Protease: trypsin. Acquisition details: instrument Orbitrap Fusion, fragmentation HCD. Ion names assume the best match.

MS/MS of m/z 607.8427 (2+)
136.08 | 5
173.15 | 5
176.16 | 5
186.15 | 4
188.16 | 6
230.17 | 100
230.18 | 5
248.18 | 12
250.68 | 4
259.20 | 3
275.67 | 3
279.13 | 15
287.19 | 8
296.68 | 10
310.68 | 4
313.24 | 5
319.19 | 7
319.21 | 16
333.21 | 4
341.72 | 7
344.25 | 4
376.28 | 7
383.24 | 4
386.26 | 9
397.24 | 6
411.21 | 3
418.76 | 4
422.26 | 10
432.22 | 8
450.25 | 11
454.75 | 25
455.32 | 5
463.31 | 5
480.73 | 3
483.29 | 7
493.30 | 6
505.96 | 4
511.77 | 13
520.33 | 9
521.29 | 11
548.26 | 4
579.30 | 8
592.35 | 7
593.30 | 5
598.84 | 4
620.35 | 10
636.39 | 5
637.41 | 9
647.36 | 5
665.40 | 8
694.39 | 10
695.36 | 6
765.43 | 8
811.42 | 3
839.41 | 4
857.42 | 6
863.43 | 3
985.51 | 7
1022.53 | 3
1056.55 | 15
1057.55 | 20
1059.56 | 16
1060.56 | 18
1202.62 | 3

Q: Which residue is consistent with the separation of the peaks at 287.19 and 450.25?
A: A gap of 163.06 fits tyrosine (Y), residue mass 163.06.

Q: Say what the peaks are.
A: 136.08 (Imm-Y); 230.17 (tag ion); 259.20 (a1); 287.19 (b1); 376.28 (y1); 422.26 (a2); 450.25 (b2); 463.31 (y2); 493.30 (a3); 520.33 (y3); 521.29 (b3); 598.84 (precursor-H2O^2); 694.39 (y5); 695.36 (b5); 765.43 (y6); 811.42 (a7); 839.41 (b7)

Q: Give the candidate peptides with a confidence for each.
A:
  [+229.1629]-GYASSGSK[+229.1629] (near certain)